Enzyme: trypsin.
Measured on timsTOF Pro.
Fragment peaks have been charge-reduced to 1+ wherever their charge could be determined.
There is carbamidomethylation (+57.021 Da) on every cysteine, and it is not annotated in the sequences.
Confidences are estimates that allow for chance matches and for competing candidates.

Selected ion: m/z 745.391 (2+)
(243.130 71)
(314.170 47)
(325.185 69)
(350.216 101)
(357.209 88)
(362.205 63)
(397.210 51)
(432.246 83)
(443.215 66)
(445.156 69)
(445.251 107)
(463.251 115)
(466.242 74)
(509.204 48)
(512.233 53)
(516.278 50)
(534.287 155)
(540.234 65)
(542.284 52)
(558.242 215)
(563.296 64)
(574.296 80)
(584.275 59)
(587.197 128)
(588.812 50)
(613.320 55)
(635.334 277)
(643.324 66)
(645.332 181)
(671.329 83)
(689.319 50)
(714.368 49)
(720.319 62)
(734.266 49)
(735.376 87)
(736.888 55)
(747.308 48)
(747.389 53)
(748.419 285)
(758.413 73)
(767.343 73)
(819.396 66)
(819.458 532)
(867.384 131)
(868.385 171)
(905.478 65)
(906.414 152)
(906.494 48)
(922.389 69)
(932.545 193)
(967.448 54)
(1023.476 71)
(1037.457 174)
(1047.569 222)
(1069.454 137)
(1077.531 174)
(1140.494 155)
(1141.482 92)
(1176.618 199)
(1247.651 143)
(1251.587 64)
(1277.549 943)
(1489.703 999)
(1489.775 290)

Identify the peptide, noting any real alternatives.
- LEAEDIALTATSQK - 99%

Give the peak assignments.
243.130 is b2, 314.170 is b3, 362.205 is y3, 443.215 is b4, 445.156 is EAED internal, 463.251 is y4, 516.278 is y5-H2O, 534.287 is y5, 540.234 is b5-H2O, 558.242 is b5, 588.812 is y11++, 635.334 is y6, 671.329 is b6, 736.888 is p-NH3++, 748.419 is y7, 819.458 is y8, 932.545 is y9, 1047.569 is y10, 1176.618 is y11, 1247.651 is y12, 1489.775 is p